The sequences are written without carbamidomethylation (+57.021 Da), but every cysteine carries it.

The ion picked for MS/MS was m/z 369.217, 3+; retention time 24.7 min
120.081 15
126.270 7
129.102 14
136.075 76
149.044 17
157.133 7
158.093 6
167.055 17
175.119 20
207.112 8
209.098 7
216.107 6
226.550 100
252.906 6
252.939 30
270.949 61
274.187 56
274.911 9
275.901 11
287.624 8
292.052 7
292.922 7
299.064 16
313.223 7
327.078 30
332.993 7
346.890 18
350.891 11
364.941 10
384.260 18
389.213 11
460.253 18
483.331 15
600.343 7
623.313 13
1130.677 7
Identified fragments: imm. Y 136.08, y1-NH3 158.09, y1 175.12, y2 274.19, b3 313.22, b4 384.26, y3 389.21, y4 460.25, b5 483.33, y5 623.31
Top candidate: KAIAVYADVR (confidence 99%)
Mods: none
Formula: C50H84N14O14
Intensity explained: 35%
Backbone bonds with an ion: 7 of 9
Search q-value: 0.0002
Stretches of unproven order: K1-I3

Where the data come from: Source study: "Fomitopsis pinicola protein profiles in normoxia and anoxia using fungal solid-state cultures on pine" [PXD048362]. The sample derives from Fomitopsis pinicola. Shotgun proteomics compared the brown-rot fungus Fomitopsis pinicola grown in solid-state culture on pine wood under normoxia (air) and anoxia (nitrogen). The aim was to characterise the molecular changes, including wood-degrading enzymes, induced by each atmosphere. Digestion was done with trypsin. Measured on Orbitrap Exploris 480.